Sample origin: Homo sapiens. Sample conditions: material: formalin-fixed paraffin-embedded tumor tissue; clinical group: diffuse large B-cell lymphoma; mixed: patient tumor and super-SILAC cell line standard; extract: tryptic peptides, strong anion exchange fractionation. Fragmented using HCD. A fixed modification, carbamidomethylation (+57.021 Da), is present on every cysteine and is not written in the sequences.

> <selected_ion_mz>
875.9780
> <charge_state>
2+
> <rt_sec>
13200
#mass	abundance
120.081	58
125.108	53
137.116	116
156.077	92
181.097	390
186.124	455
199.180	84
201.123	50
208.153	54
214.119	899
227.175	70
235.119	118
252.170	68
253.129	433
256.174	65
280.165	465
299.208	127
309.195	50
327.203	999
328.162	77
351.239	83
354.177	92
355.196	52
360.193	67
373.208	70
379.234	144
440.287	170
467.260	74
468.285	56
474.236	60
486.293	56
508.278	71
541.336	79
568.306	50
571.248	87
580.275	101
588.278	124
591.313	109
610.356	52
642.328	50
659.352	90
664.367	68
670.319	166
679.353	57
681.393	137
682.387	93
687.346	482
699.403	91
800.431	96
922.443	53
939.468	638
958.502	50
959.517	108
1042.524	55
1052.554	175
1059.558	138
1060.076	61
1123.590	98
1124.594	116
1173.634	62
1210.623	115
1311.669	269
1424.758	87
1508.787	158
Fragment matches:
| m/z | ion |
|---|---|
| 156.077 | y(1) |
| 186.124 | a(2) |
| 199.180 | LI-CO internal |
| 214.119 | b(2) |
| 227.175 | LI internal |
| 235.119 | y(2)-H2O |
| 253.129 | y(2) |
| 299.208 | a(3) |
| 309.195 | b(3)-H2O |
| 327.203 | b(3) |
| 328.162 | VNN internal |
| 360.193 | PYV internal |
| 373.208 | ITSA internal |
| 440.287 | b(4) |
| 474.236 | PYVN internal |
| 541.336 | b(5) |
| 588.278 | PYVNN internal |
| 610.356 | b(6)-H2O |
| 679.353 | y(6) |
| 681.393 | b(7)-H2O |
| 687.346 | PYVNNV internal |
| 699.403 | b(7) |
| 922.443 | y(8)-NH3 |
| 939.468 | y(8) |
| 1052.554 | y(9) |
| 1123.590 | y(10) |
| 1124.594 | y(10) isotope |
| 1210.623 | y(11) |
| 1311.669 | y(12) |
| 1424.758 | y(13) |
Peptide candidates:
  NVLITSALPYVNNVPH [0.99]
Mods: none; Chemical formula: C80H127N21O23; Monoisotopic mass: 1749.9414 Da; Mass error: +0.0 ppm; Intensity explained: 65%; Bonds covered: 10 of 15; Protein: Methionine--tRNA ligase, cytoplasmic (MARS1, P56192); Species: Homo sapiens; Neutral mass: 1749.941 Da